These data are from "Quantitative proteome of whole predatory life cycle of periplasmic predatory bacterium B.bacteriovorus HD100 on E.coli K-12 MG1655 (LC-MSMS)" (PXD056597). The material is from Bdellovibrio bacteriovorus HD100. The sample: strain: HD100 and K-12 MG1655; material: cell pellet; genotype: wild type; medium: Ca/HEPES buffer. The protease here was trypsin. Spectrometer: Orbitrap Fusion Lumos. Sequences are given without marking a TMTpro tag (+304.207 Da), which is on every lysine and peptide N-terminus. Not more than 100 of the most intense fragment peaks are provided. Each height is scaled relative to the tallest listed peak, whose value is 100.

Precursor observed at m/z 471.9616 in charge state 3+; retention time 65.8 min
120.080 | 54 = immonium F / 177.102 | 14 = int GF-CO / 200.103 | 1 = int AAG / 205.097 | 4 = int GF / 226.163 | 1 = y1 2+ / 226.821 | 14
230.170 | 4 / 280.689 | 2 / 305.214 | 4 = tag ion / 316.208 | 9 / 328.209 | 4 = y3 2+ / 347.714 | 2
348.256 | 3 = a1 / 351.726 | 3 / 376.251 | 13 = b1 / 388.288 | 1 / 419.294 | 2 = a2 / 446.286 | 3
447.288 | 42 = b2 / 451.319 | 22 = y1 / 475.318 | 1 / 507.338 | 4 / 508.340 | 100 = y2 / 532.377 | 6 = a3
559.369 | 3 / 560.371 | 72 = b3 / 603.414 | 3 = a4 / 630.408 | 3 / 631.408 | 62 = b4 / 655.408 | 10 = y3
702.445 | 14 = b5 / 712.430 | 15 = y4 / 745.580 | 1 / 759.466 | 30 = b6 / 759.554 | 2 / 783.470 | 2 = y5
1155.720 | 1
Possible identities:
1) AALAAGFGK (99%)
PTMs: only the fixed ones; Molecular formula: C53[13C]14H110N12[15N]4O16; Calculated monoisotopic mass: 1412.8637 Da; Precursor mass error: -0.5 ppm; Intensity explained: 90%; Bond coverage: 8 of 8; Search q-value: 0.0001; Protein: Microtubule binding protein (Bd1167, Q6MNS1); Taxon: Bdellovibrio bacteriovorus; Neutral mass: 1412.863 Da